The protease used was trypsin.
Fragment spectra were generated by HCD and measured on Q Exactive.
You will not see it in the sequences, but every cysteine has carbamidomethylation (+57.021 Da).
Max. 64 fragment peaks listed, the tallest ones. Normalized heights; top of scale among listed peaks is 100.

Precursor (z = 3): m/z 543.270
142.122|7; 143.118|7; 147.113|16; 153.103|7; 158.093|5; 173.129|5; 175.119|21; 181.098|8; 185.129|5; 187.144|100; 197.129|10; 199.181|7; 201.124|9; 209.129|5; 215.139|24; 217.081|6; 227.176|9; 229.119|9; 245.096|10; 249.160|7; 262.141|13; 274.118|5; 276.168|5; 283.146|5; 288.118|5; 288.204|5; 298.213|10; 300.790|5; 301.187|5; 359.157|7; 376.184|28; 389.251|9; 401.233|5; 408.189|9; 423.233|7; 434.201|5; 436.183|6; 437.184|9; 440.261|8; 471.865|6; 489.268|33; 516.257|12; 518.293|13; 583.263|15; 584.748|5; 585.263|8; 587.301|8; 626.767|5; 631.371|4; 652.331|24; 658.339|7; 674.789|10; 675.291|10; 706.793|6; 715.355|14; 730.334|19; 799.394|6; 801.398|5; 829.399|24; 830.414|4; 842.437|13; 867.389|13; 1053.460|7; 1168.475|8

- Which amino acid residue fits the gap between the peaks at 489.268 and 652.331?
  The interval measures 163.063 and matches tyrosine (Y), residue mass 163.063.

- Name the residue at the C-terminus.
  The residue is lysine (K).

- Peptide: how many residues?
  Residues: 14.

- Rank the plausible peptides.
  MLRN[Deamidated]AAGNFYINDK (very high)

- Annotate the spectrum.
  y1	147.11
b3²⁺	201.12
y2	262.14
y3-NH3	359.16
y3	376.18
b3	401.23
y4	489.27
b4	516.26
b5	587.30
y5	652.33
b6	658.34
b7	715.36
y6	799.39
b8	829.40

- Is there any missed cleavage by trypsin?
  Number missed: 1, directly after R3.

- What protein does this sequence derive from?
  Delta-1-pyrroline-5-carboxylate dehydrogenase, mitochondrial (Aldh4a1, P0C2X9), residues 495 to 508; it is shared, with other genes numbering 1.

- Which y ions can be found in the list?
  y1, y2, y3, y4, y5 and y6.

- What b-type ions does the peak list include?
  b3, b4, b5, b6, b7 and b8.